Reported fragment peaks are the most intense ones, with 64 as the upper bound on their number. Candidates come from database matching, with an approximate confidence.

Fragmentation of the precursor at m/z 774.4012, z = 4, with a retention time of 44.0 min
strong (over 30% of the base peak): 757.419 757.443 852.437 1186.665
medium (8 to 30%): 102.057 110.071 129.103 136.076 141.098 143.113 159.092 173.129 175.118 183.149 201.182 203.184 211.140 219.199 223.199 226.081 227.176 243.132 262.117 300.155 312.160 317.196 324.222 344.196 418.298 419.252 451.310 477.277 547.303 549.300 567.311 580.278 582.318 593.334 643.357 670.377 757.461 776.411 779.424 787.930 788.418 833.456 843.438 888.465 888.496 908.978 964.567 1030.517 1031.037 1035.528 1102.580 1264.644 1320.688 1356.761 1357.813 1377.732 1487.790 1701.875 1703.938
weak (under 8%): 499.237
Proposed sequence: [iTRAQ8plex]-NYK[iTRAQ8plex]GDVAMSEIENFMPLLMQR
Match probability: 0.99
Modifications: an iTRAQ 8-plex tag on the N-terminus and an iTRAQ 8-plex tag on K3
Calculated monoisotopic mass: 3093.5911 Da
Precursor mass error: -5.0 ppm
Matched intensity: 53%
Bonds covered: 13 of 20
Protein's organism: Felis catus
Measured neutral mass: 3093.576 Da
Residues the ladder does not order: K3-D5, V6-A7, E12-N13, P16-L17, L18-Q20
Peak identities: 175.118 -> y1 | 547.303 -> y4 | 757.443 -> y6 | 888.465 -> y7 | 1035.528 -> y8 | 419.252 -> b1 | 582.318 -> b2 | 1186.665 -> b5 | 1356.761 -> b7 | 1487.790 -> b8 | 787.930 -> b9^2 | 852.437 -> b10^2 | 908.978 -> b11^2 | 1030.517 -> b13^2 | 643.357 -> y5-NH3 | 670.377 -> b7-NH3^2 | 779.424 -> b9-NH3^2 | 843.438 -> b10-H2O^2 | 183.149 -> internal-PL-CO | 211.140 -> internal-PL | 227.176 -> internal-LL | 243.132 -> internal-EI | 262.117 -> internal-NF | 324.222 -> internal-PLL | 136.076 -> immonium Y

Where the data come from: Taxon: Felis catus. Recorded for this sample: time: 7 days post-infection. Digestion enzyme: trypsin. The mass spectrometer was TripleTOF 5600.